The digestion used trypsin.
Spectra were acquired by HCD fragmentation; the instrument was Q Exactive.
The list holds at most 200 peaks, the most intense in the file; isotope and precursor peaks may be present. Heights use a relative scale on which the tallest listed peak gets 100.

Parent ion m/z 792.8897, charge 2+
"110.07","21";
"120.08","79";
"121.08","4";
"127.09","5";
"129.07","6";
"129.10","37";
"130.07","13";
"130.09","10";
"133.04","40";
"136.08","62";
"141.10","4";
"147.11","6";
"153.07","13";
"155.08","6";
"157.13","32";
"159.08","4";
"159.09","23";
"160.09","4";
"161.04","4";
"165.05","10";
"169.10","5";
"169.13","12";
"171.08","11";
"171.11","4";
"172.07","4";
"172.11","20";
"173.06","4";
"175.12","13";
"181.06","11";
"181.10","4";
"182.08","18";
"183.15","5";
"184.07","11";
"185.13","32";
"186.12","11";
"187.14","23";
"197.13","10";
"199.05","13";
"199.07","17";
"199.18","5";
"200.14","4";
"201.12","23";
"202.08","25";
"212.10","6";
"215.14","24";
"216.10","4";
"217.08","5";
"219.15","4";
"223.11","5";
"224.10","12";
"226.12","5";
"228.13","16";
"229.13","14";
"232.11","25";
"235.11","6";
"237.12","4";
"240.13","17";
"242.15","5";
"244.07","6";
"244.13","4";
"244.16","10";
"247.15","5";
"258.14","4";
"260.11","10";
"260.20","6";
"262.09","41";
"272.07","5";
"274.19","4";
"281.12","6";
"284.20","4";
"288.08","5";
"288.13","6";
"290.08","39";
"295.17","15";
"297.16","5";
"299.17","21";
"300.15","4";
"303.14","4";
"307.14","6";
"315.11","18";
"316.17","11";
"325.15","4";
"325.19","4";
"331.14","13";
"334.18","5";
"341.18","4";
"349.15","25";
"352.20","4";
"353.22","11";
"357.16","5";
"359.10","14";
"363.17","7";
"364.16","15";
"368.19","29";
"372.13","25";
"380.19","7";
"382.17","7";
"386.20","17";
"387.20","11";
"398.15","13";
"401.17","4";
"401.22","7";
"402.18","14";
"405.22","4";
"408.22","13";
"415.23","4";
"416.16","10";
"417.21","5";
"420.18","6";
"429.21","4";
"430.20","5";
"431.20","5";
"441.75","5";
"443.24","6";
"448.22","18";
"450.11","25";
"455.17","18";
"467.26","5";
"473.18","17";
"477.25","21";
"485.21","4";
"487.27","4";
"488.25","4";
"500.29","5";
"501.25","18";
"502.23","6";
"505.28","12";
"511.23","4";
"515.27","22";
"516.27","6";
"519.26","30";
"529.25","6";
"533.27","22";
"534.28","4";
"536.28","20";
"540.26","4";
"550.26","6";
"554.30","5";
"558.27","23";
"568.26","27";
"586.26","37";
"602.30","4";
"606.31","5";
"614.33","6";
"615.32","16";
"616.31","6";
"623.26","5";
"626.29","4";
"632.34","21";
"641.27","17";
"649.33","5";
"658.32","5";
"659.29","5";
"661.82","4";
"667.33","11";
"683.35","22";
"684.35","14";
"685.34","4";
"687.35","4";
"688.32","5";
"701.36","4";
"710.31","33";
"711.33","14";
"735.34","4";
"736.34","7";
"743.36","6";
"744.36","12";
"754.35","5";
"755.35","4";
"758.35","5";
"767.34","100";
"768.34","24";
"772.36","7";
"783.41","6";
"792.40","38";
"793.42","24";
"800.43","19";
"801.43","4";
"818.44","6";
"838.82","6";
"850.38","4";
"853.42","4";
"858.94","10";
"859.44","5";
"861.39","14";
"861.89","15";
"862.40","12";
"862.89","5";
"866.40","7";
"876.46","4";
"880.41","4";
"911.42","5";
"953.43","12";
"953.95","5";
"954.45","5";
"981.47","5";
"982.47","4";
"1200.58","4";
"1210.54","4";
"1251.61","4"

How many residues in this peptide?
It contains 15 residues.

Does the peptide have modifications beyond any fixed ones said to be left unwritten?
Yes, it has carbamidomethylation on C12.

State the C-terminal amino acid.
Y, tyrosine.

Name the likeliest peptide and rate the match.
AINSFVSVGPGC[+57.0215]TIY (99%)

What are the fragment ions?
120.08 → Imm-F
121.08 → Imm-F 13C
133.04 → Imm-C(cam)
136.08 → Imm-Y
157.13 → a(2)
182.08 → y(1)
185.13 → b(2)
212.10 → int(GPG)
226.12 → int(SVG-H2O)
244.13 → int(SVG)
295.17 → y(2)
299.17 → b(3)
315.11 → int(PGC[+57.0215])
316.17 → int(SFV-H2O)
331.14 → int(NSF-H2O)
334.18 → int(SFV)
341.18 → int(SVGP)
349.15 → int(NSF)
368.19 → b(4)-H2O
372.13 → int(GPGC[+57.0215])
386.20 → b(4)
416.16 → int(PGC[+57.0215]T)
448.22 → int(NSFV)
505.28 → a(5)
515.27 → b(5)-H2O
516.27 → b(5)-H2O 13C
529.25 → int(PGC[+57.0215]TI)
533.27 → b(5)
534.28 → b(5) 13C
614.33 → b(6)-H2O
615.32 → b(6)-NH3
632.34 → b(6)
701.36 → b(7)-H2O
710.31 → y(6)
767.34 → y(7)
768.34 → y(7) 13C
800.43 → b(8)-H2O
801.43 → b(8)-H2O 13C
818.44 → b(8)
866.40 → y(8)
953.43 → y(9)
954.45 → y(9) 13C

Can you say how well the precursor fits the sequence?
Calc. m/z 792.8900, error -0.3 ppm.

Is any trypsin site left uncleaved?
No missed sites.

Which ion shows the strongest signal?
m/z 767.34: y(7), the last 7 residues (GPGCTIY), charge 1+.

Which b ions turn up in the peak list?
b2, b3, b4, b5, b6 and b8.